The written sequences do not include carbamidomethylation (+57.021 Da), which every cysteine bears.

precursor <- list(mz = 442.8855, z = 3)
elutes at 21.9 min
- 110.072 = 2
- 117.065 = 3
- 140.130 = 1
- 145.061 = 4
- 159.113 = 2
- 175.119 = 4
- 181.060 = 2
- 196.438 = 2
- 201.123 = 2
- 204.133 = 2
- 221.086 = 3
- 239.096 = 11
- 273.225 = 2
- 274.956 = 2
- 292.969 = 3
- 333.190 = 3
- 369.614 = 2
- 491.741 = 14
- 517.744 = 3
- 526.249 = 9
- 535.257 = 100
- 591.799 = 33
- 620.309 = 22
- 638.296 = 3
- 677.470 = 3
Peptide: SGLSSRTSSMASR (firm, 99%)
Modifications: none
Elemental formula: C50H91N19O21S
Calculated mass: 1325.6358 Da
Precursor error: -0.8 ppm
Intensity explained: 83%
Bond coverage: 7 of 12
Protein's organism: Homo sapiens
Peak annotations: 117.065 -> a2, 145.061 -> b2, 175.119 -> y1, 201.123 -> int. LS, 333.190 -> y3, 491.741 -> y9(2+), 526.249 -> y10-H2O(2+), 535.257 -> y10(2+), 591.799 -> y11(2+), 620.309 -> y12(2+), 638.296 -> y6

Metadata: Sample: Homo sapiens. The enzyme used for digestion was trypsin. Fragmented using HCD.